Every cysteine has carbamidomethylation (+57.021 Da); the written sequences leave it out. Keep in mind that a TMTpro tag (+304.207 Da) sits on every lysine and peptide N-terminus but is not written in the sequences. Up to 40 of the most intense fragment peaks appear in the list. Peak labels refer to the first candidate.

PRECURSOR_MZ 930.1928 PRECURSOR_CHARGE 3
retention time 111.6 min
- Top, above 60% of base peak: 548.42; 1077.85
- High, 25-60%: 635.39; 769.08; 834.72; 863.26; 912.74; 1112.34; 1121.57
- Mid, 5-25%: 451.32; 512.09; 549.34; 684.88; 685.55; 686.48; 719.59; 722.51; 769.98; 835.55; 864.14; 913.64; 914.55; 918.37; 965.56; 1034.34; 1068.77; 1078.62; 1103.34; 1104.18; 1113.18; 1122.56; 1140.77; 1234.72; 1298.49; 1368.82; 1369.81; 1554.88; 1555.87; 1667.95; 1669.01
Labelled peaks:
451.32  y1
548.42  y2
635.39  y3
722.51  y4
965.56  y6
1121.57  y8
1234.72  y9
1140.77  b7
1368.82  b9
684.88  b9(2+)
1554.88  b11
1667.95  b12
834.72  b12(2+)
863.26  b13(2+)
912.74  b14(2+)
1034.34  b16(2+)
1077.85  b17(2+)
719.59  b10-18(2+)
769.08  b11-18(2+)
1068.77  b17-18(2+)
1112.34  b18-18(2+) or y18(2+)
549.34  y2 isotope
1122.56  y8 isotope
1369.81  b9 isotope
1555.87  b11 isotope
1669.01  b12 isotope
Best match: FILLDAYDLSVLGVDQSSPK (confidence 99%)
Chemical formula: C116[13C]14H208N24[15N]4O38
Theoretical neutral mass: 2787.5555 Da
Bonds covered: 10 of 19
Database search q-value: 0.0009
Protein: Manganese-dependent ADP-ribose/CDP-alcohol diphosphatase (ADPRM, Q3LIE5)
Taxon: Homo sapiens
Measured neutral mass: 2787.557 Da

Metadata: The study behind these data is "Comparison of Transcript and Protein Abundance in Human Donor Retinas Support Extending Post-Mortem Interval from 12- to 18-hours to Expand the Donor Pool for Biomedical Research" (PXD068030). Taxonomy: Homo sapiens. The digestion used trypsin. Instrument and fragmentation method: Orbitrap Eclipse, CID. Fragment m/z values are accurate only to about 0.5.